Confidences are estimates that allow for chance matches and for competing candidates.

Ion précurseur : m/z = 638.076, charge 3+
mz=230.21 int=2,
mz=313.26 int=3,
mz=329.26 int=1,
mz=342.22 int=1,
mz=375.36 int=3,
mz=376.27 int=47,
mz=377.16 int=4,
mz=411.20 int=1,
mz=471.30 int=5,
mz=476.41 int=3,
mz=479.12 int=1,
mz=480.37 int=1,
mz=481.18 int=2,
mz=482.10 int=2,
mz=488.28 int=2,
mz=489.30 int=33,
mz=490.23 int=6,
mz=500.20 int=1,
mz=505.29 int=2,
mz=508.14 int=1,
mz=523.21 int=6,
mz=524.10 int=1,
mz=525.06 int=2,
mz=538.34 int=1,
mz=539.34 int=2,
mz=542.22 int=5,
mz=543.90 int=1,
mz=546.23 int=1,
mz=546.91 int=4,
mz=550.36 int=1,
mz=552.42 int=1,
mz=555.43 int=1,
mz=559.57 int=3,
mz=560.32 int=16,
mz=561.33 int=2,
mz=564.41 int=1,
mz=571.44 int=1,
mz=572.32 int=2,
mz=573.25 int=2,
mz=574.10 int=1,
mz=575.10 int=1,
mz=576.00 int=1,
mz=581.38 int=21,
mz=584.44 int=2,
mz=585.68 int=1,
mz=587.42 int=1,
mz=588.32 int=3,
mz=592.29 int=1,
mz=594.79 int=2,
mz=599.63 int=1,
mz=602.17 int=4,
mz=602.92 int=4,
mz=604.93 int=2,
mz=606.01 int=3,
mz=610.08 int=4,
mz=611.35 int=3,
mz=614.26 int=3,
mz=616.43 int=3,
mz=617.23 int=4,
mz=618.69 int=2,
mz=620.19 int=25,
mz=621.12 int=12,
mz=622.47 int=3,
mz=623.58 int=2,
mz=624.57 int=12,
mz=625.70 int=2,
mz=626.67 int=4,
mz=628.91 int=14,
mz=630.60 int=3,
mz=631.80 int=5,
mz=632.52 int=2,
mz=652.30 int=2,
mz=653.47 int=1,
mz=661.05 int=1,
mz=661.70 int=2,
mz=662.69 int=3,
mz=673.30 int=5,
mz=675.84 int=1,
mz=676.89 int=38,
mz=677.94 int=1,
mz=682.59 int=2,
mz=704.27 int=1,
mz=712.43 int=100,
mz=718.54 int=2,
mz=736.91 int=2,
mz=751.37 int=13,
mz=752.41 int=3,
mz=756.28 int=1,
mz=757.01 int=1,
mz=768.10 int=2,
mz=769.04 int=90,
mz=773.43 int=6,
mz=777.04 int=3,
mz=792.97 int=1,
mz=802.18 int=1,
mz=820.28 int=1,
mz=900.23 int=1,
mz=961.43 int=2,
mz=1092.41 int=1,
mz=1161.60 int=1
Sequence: (+229.16)-VPIIVPIMM(+15.99)LAIK(+229.16), almost certain
Mods: a TMT 6/10/11-plex tag on the N-terminus, oxidation on M9 and a TMT 6/10/11-plex tag on K13 | Elemental formula: C85[13C]8H164N16[15N]2O19S2 | Intensity explained: 69% | Bond coverage: 8 of 12 | Source protein: AP-3 complex subunit beta-2 (Ap3b2, Q9JME5) | Organism: Mus musculus | Residues the ladder does not order: V1-I4, P6-I7
Explained peaks: 376.27 = y1, 377.16 = y1+i, 471.30 = y2-18, 476.41 = y6^2, 489.30 = y2, 490.23 = y2+i, 546.91 = b8^2, 560.32 = y3, 561.33 = y3+i, 581.38 = y8^2, 620.19 = b9^2, 624.57 = a4, 652.30 = b4, 653.47 = b4+i, 673.30 = y4, 676.89 = b10^2, 712.43 = b11^2, 751.37 = b5, 752.41 = b5+i, 769.04 = b12^2

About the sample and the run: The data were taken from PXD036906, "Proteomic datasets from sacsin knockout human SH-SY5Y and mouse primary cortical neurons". Organism: Mus musculus. Enzyme used for proteolysis: trypsin. The fragmentation method was CID. MS2 resolution: low (0.5 m/z tolerance).